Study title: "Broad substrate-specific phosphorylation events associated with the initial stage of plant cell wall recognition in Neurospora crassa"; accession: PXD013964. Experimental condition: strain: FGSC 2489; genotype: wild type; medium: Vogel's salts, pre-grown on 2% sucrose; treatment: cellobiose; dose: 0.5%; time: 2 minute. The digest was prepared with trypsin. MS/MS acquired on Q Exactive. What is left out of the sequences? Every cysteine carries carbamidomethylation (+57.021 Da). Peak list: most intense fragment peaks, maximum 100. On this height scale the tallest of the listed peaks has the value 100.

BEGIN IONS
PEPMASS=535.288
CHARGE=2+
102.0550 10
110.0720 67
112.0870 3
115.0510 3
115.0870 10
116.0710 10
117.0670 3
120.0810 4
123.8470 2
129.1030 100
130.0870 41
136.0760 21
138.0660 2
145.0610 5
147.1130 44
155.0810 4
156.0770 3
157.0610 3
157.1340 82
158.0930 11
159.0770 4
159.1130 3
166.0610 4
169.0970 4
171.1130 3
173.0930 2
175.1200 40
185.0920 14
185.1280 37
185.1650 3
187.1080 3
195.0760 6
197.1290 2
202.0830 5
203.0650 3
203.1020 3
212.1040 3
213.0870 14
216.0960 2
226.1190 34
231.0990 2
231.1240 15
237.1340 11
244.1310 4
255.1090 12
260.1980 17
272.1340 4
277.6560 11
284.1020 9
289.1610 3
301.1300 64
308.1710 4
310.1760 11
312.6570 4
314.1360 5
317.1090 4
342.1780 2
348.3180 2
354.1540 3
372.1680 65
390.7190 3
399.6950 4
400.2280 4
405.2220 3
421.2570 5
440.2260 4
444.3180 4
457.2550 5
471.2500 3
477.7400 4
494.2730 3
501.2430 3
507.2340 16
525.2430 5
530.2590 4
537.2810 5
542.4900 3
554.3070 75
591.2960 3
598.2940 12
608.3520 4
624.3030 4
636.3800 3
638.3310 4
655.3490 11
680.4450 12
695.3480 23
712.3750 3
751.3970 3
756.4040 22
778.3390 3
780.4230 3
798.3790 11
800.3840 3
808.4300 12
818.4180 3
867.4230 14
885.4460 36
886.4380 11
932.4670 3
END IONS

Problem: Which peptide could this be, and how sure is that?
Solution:
* AIETTPGPQR (0.99)

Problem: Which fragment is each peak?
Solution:
175.12: y1
400.23: y3
457.26: y4
554.31: y5
277.66: y5²⁺
655.35: y6
756.40: y7
885.45: y8
185.13: b2
158.09: y1-NH3
440.23: y4-NH3
537.28: y5-NH3
638.33: y6-NH3
867.42: y8-H2O
157.13: a2
102.06: E immonium
112.09: R-NH3 immonium

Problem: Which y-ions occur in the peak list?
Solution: y1, y3, y4, y5, y6, y7 and y8.

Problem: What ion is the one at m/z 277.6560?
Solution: m/z 277.6560, ion y5²⁺, the last 5 residues (PGPQR), charge 2+.

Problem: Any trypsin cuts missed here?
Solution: Missed cleavages: none.

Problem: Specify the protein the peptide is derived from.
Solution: Prolyl 4-hydroxylase (NCU03445, Q1K5A8), residues 243 to 252.